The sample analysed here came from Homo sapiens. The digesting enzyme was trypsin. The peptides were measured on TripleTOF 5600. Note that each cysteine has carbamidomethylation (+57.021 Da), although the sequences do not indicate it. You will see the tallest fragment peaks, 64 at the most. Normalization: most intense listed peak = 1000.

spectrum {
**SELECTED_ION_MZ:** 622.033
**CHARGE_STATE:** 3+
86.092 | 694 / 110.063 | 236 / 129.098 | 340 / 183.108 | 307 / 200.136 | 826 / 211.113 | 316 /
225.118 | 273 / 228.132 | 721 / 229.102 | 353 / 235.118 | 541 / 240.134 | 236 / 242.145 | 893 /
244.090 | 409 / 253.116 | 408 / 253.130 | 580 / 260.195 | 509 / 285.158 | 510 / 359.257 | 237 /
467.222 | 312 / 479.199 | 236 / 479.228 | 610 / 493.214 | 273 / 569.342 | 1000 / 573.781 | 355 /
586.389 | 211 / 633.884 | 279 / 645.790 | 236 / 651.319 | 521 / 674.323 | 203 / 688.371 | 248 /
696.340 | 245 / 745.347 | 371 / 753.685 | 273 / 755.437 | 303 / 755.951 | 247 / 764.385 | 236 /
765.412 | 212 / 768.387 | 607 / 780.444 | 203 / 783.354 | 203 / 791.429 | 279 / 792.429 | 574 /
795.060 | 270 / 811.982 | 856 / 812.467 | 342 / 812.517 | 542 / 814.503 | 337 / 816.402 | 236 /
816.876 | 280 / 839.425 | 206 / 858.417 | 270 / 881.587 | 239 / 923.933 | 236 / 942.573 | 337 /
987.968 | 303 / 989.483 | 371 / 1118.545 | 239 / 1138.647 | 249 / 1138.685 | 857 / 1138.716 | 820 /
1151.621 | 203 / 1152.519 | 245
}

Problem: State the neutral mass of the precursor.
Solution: Subtract 1.00728 from the m/z and multiply the result by 3: 1863.077 Da.

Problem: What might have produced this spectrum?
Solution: LQLNEKPVQDLNIVLK
Certainty: 0.99

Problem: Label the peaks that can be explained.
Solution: 260.195 = y2, 586.389 = y5, 814.503 = y7, 942.573 = y8, 1138.685 = y10, 633.884 = y11^2, 755.437 = y13^2, 811.982 = y14^2, 688.371 = b12-17^2

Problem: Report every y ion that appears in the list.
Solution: y2, y5, y7, y8, y10, y11, y13 and y14.

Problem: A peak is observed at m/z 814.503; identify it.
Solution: It is y7 at m/z 814.503: the last 7 residues (DLNIVLK), charge 1+.